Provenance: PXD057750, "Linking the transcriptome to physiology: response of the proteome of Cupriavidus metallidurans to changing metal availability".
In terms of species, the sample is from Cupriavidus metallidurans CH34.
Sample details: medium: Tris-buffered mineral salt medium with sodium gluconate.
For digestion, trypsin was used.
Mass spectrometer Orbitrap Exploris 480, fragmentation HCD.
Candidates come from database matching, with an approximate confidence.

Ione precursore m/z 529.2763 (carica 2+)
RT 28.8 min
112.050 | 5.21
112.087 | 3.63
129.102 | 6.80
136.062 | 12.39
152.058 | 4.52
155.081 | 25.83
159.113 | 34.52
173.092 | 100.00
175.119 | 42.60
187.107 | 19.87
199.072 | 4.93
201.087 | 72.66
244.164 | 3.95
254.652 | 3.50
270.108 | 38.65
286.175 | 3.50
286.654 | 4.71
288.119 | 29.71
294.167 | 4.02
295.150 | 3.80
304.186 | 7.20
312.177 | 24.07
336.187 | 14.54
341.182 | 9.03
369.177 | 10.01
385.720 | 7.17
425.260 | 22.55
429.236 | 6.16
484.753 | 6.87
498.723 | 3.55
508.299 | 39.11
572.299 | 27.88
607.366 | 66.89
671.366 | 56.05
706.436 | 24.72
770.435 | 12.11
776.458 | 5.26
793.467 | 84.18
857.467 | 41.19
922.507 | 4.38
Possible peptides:
1. AESVVM(+15.99)IHR, confident, 99%
Molecular formula: C44H76N14O14S
Mass error: -0.5 ppm
Matched intensity: 91%
Cleavages seen: 7 of 8
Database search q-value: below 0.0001
Source protein: Ferredoxin--NADP reductase 2 (Rmet_2452, Q1LKJ7)
Taxon: Cupriavidus metallidurans
Measured neutral mass: 1056.538 Da
Order not fixed by the main ion series: A1-E2
Identified fragments: {"173.09": "a2", "793.47": "y7-CH4SO", "201.09": "b2", "607.37": "y5-CH4SO", "671.37": "y5", "175.12": "y1", "857.47": "y7", "508.30": "y4-CH4SO", "270.11": "b3-H2O", "159.11": "internal SV-CO", "288.12": "b3", "572.30": "y4", "706.44": "y6-CH4SO", "312.18": "y2", "425.26": "y3", "187.11": "internal SV", "336.19": "y5++", "770.44": "y6", "369.18": "b4-H2O", "304.19": "y5-CH4SO++", "385.72": "y6++", "484.75": "y8-H2O++", "429.24": "y7++", "286.65": "y4++", "922.51": "y8-CH4SO", "294.17": "y2-H2O", "295.15": "y2-NH3", "112.09": "imm. R-NH3", "286.18": "internal SVV", "254.65": "y4-CH4SO++"}